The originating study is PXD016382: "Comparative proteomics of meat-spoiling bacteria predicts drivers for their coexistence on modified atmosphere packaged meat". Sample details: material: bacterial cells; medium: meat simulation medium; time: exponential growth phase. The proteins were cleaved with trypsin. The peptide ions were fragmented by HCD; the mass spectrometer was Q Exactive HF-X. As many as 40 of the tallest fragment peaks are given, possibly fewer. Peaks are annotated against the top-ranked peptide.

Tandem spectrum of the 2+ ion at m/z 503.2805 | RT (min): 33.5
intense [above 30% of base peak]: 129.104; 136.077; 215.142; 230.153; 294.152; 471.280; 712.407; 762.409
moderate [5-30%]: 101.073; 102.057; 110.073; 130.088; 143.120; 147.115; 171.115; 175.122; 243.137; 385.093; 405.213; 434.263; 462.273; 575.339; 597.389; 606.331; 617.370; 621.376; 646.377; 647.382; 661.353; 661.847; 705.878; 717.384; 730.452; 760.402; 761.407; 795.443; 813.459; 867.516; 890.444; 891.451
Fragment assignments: {"147.115": "y1 +K", "294.152": "y2 +M(+15.99)", "712.407": "b6", "129.104": "y1-H2O", "130.088": "y1-NH3"}
Proposed peptides:
1) VRDLLDM(+15.99)K (highly likely)
Mods: oxidation on M7 | Molecular formula: C42H76N12O14S | Precursor mass error: +13.9 ppm | Bonds covered: 2 of 7 | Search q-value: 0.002 | Precursor neutral mass: 1004.546 Da | Residues the ladder does not order: V1-D6